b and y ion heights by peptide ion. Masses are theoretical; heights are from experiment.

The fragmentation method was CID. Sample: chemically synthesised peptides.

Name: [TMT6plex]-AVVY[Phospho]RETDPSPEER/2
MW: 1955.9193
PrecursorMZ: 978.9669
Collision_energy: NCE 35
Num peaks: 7
304.1616 1 y2+
530.2569 1 y4+
714.3417 55 y6+
829.3687 1 y7+
898.4749 2 b5+
930.4163 100 y8+
1243.5922 52 b8+

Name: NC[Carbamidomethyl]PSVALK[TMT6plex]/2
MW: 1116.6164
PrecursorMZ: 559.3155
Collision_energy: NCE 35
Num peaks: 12
275.0808 39 b2+
372.1336 2 b3+
376.2757 42 y1+
422.2787 32 y6++
459.1656 3 b4+
489.3598 22 y2+
502.2940 5 y7++
629.2712 7 b6+
659.4653 5 y4+
742.3552 10 b7+
746.4974 3 y5+
843.5501 100 y6+

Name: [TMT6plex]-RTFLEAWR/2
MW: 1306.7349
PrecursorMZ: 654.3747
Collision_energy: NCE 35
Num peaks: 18
361.1983 12 y2+
374.2394 4 b4++
386.2713 19 b1+
432.2354 100 y3+
438.7607 19 b5++
461.7427 5 y7++
474.2792 17 b6++
487.3190 4 b2+
561.2780 5 y4+
567.3189 44 b7++
634.3874 11 b3+
674.3621 5 y5+
747.4715 15 b4+
821.4304 17 y6+
876.5141 99 b5+
922.4781 55 y7+
947.5512 28 b6+
1133.6305 64 b7+

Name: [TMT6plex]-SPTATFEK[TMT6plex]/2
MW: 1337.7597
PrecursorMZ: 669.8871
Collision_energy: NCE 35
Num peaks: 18
317.2022 40 b1+
376.2757 28 y1+
377.2209 3 y4++
412.7394 1 y5++
414.2550 1 b2+
463.2632 2 y6++
505.3183 14 y2+
511.7896 6 y7++
515.3027 6 b3+
586.3398 13 b4+
652.3867 20 y3+
687.3875 9 b5+
753.4344 22 y4+
824.4716 14 y5+
834.4559 8 b6+
925.5192 9 y6+
963.4985 26 b7+
1022.5720 100 y7+

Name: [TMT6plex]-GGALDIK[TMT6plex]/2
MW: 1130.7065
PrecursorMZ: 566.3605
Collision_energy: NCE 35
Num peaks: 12
287.1917 2 b1+
344.2131 4 b2+
376.2757 16 y1+
415.2502 8 b3+
489.3598 97 y2+
528.3343 9 b4+
604.3867 10 y3+
643.3613 100 b5+
717.4708 8 y4+
756.4453 8 b6+
788.5079 3 y5+
845.5294 6 y6+

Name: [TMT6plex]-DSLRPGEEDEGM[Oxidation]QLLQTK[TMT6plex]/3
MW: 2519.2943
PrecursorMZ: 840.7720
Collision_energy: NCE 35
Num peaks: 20
345.1971 18 b1+
376.2757 18 y1+
477.3234 27 y2+
492.7692 9 b7++
557.2905 9 b8++
605.3820 36 y3+
614.8040 100 b9++
679.3253 27 b10++
707.8360 9 b11++
718.4661 45 y4+
798.4671 9 b5+
855.4886 9 b6+
901.9250 36 b14++
958.4671 27 b15++
959.6087 18 y6+
1022.4963 18 b16++
1073.0203 9 b17++
1088.5594 18 y17++
1228.6007 18 b9+
1292.7081 18 y9+

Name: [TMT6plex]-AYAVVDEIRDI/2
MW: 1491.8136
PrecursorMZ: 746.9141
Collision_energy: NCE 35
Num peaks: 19
301.2073 14 b1+
403.2299 14 y3+
430.2296 3 y7++
464.2707 14 b2+
515.2824 2 y9++
516.3140 63 y4+
535.3077 20 b3+
623.8533 31 b9++
634.3762 32 b4+
645.3566 69 y5+
681.3668 68 b10++
760.3835 7 y6+
848.4716 100 b6+
859.4520 12 y7+
958.5204 10 y8+
977.5141 64 b7+
1029.5575 14 y9+
1090.5981 5 b8+
1192.6208 20 y10+

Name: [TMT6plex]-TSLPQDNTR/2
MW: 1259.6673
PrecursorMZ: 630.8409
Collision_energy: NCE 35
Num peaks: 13
276.1666 2 y2+
331.2179 11 b1+
390.2096 78 y3+
418.2499 28 b2+
505.2365 5 y4+
531.3340 64 b3+
730.3478 69 y6+
756.4453 18 b5+
843.4319 14 y7+
871.4723 100 b6+
930.4639 32 y8+
985.5152 10 b7+
1086.5629 9 b8+

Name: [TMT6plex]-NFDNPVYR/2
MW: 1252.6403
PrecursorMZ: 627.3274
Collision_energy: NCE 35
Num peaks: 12
338.1823 28 y2+
344.2131 5 b1+
491.2816 3 b2+
534.3035 7 y4+
606.3085 100 b3+
648.3464 65 y5+
720.3514 18 b4+
763.3734 3 y6+
817.4042 1 b5+
910.4418 7 y7+
916.4726 16 b6+
1079.5359 11 b7+

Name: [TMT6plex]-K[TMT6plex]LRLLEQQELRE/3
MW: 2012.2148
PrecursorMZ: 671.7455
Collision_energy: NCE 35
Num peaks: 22
294.2177 1 b1++
350.7597 1 b2++
417.2456 29 y3+
428.8103 2 b3++
485.3523 1 b4++
541.8943 7 b5++
546.2882 2 y4+
579.3117 2 y9++
587.4281 6 b1+
606.4156 28 b6++
657.3622 13 y10++
700.5121 2 b2+
713.9042 1 y11++
734.4742 16 b8++
798.9955 100 b9++
802.4053 9 y6+
855.5375 17 b10++
856.6133 4 b3+
931.4479 6 y7+
933.5881 2 b11++
1044.5320 2 y8+
1157.6161 2 y9+